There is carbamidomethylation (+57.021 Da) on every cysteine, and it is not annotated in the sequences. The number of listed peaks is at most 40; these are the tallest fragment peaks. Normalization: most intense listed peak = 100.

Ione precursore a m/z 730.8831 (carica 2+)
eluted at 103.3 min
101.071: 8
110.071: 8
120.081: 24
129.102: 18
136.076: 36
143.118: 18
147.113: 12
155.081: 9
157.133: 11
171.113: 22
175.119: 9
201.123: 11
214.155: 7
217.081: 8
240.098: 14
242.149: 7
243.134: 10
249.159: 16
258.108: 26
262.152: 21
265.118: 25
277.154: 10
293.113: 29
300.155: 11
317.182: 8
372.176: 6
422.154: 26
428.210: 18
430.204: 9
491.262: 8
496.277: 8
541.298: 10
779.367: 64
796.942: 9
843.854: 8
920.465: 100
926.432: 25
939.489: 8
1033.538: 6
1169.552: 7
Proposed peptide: GLEQIPGFQCLAK
Certainty: 99%
PTMs: only the fixed ones | Elemental formula: C65H105N17O19S | Precursor mass error: +1.6 ppm | Share of listed intensity explained: 38% | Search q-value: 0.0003 | Protein: Serine hydrolase RBBP9 (Rbbp9, O88851) | Protein positions: 30-42 | Taxon: Mus musculus | Neutral mass: 1459.752 Da
Interpreted peaks: 147.113 = y1 | 491.262 = y4 | 920.465 = y8 | 1033.538 = y9 | 171.113 = b2 | 300.155 = b3 | 428.210 = b4 | 541.298 = b5 | 129.102 = y1-H2O | 201.123 = y2-NH3 | 143.118 = a2 | 101.071 = Imm-Q | 120.081 = Imm-F

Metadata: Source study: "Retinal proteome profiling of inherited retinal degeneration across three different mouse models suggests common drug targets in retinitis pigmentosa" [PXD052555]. This one is from Mus musculus. Conditions of this sample: material: retina; genotype: wild type; health: healthy; time: postnatal day 38; setting: dark rearing to postnatal day 28, then cyclic light rearing for 9 days; sex: female. The peptides result from digestion with trypsin. MS2 spectra: HCD, acquired on Q Exactive.